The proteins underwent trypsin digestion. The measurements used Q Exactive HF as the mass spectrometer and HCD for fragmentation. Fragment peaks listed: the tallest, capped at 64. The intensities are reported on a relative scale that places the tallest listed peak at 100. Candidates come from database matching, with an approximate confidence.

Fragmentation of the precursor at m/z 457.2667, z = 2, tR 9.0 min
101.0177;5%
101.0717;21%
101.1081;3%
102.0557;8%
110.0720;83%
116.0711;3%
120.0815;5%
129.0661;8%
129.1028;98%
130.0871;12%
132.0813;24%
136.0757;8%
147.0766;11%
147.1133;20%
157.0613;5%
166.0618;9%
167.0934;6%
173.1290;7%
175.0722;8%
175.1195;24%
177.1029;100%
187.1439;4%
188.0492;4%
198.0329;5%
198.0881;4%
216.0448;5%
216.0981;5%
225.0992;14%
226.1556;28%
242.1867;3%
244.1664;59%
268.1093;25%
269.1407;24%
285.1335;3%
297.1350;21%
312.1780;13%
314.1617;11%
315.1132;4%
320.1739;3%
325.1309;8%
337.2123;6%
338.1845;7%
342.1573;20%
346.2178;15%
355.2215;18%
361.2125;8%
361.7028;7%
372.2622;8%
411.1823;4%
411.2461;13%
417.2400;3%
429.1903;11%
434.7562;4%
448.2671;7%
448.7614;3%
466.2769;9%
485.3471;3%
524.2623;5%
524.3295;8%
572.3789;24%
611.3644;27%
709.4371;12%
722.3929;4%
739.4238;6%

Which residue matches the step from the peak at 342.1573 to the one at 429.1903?
They sit 87.0330 apart, and that matches serine (S) (residue mass 87.0320).

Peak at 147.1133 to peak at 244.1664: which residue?
Here the gap is 97.0531, a match for proline (P) with its residue mass of 97.0528.

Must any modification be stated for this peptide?
Yes, record carbamidomethylation on the N-terminus.

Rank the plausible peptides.
1. (cam)-FHSLKPK | good

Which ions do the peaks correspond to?
immonium K 101.1081, immonium H 110.0720, immonium F 120.0815, y1-H2O 129.1028, y1-NH3 130.0871, y1 147.1133, a1 177.1029, internal-HS 225.0992, y2-H2O 226.1556, internal-LK 242.1867, y2 244.1664, a2 314.1617, internal-HSL-H2O 320.1739, internal-HSL 338.1845, b2 342.1573, y6-H2O++ 346.2178, y6++ 355.2215, y3 372.2622, b3-H2O 411.1823, b3 429.1903, prec-H2O++ 448.2671, internal-HSLK 466.2769, y4 485.3471, b4-H2O 524.2623, y5 572.3789, y6 709.4371

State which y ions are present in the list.
y1, y2, y3, y4, y5 and y6.

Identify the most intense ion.
The identity of the m/z 177.1029 peak is a1: the first residue (F), charge 1+, minus CO.